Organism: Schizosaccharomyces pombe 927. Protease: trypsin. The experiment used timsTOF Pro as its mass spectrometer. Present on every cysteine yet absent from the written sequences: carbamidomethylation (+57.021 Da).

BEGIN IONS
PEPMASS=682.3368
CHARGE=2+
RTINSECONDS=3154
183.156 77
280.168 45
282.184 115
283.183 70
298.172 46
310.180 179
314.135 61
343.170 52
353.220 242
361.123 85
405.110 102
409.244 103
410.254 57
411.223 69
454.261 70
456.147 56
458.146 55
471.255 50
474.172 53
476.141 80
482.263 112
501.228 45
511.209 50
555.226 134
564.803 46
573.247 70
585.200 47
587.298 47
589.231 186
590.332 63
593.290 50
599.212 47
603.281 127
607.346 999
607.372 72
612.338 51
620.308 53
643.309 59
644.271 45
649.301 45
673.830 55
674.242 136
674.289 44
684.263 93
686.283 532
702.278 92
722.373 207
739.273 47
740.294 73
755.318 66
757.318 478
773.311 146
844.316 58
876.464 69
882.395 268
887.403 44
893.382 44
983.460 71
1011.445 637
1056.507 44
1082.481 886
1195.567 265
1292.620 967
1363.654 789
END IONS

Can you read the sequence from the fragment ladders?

From precursor m/z 682.3368 and charge 2+, the neutral mass comes to 1362.659 Da.

The y-ion series, read from the C-terminus, with a start of 19.018 (water plus a proton):
y2 310.180: +291.162 = possibly K + Y
y3 409.244: +99.064 = V
y5 607.346: +198.102 = possibly P + T
y6 722.373: +115.027 = D
y7 882.395: +160.022 = C(+57.02)
y8 1011.445: +129.050 = E
y9 1082.481: +71.036 = A
y10 1195.567: +113.086 = L/I
y11 1292.620: +97.053 = P
From the last y ion to the whole peptide (MH+): 71.05 = A

For the b series, read from the N-terminus and start from a proton (1.007):
b(n) 282.184: +281.177 = a gap (residues unknown)
b(n) 353.220: +71.036 = A
b(n) 482.263: +129.043 = E
b(n) 757.318: +275.055 = possibly C(+57.02) + D

What the steps support is APLAECD(198.102 Da)V(291.162 Da); they leave the rest open. Read L as L or I.

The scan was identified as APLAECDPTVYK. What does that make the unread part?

- PT: calculated 198.100, observed 198.102
- YK: calculated 291.158, observed 291.162
Its calculated mass is 1362.649 Da, and the precursor gives 1362.659.

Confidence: firm
Peak annotations: b3 282.184; y2 310.180; int(DPT) 314.135; b4 353.220; int(ECD) 405.110; y3 409.244; int(PLAE) 411.223; int(AECD) 476.141; b5 482.263; y5 607.346; int(PLAECD) 686.283; y6 722.373; b7 757.318; y7 882.395; y8 1011.445; y9 1082.481; y10 1195.567; y11 1292.620; p 1363.654